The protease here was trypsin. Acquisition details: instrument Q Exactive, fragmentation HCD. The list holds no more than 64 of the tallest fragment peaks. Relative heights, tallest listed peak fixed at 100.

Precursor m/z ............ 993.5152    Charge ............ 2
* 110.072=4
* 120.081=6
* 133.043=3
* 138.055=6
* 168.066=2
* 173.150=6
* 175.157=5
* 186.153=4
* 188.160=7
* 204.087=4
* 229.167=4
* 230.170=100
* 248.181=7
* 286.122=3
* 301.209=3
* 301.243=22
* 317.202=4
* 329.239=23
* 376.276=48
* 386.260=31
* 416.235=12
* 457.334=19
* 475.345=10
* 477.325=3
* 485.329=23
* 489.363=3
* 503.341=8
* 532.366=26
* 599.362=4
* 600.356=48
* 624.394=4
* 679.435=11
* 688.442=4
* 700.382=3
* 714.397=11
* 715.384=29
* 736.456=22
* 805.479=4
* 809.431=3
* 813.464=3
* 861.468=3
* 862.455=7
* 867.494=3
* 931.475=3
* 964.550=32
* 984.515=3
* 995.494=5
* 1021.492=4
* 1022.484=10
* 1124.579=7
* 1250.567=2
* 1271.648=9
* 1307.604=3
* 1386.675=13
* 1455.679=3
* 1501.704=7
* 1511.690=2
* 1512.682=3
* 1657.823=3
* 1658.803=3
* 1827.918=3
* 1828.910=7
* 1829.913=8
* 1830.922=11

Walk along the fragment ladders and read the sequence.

Precursor m/z = 993.5152, charge = 2+, neutral mass = 1985.016 Da.

y ions: C-terminus first, starting mass water plus a proton (19.018):
y1 376.276: +357.258 = K(+229.16)
y2 475.345: +99.069 = V
y3 532.366: +57.021 = G
y4 679.435: +147.069 = F
y5 736.456: +57.021 = G
y6 867.494: +131.038 = M
y7 964.550: +97.056 = P
y8 1124.579: +160.029 = C(+57.02)
y9 1271.648: +147.069 = F
y10 1386.675: +115.027 = D
y11 1501.704: +115.029 = possibly D
Delta (MH+ - last y): 484.32 = a gap, perhaps R + V, after taking off the terminal +229.16

b ions read from the N-terminal end; the starting point is a proton (1.007):
b1 329.239: +328.232 = V with the terminal +229.16
b2 386.260: +57.021 = G
b3 485.329: +99.069 = V
b4 600.356: +115.027 = possibly D
b5 715.384: +115.028 = D
b6 862.455: +147.071 = F
b7 1022.484: +160.029 = C(+57.02)
b9 1250.567: +228.083 = a gap, perhaps M + P, or N + N
b10 1307.604: +57.037 = G
b12 1511.690: +204.086 = a gap, perhaps F + G
Step from the final b ion to the whole peptide (MH+ - H2O): 456.32 = a gap, perhaps K(+229.16) + V

Sequence with mass gaps: (tmt)-VGV[gap 115.027]DFC(cam)PMGFGVK(tmt).

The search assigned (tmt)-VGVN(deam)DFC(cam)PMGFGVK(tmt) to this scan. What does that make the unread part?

Gap 115.027 -> N(deam) (115.027)
The whole peptide comes to 1985.016 Da, against 1985.016 measured.

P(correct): 0.99
Peak annotations: 376.276 is y1; 475.345 is y2; 532.366 is y3; 679.435 is y4; 736.456 is y5; 867.494 is y6; 964.550 is y7; 1124.579 is y8; 1271.648 is y9; 1386.675 is y10; 1501.704 is y11; 329.239 is b1; 386.260 is b2; 485.329 is b3; 600.356 is b4; 715.384 is b5; 862.455 is b6; 1022.484 is b7; 1250.567 is b9; 1307.604 is b10; 1511.690 is b12; 301.243 is a1; 457.334 is a3; 984.515 is p-H2O(2+); 286.122 is PMG internal; 120.081 is imm F; 133.043 is imm C(cam); 230.170 is tag ion; 1512.682 is b12 M+1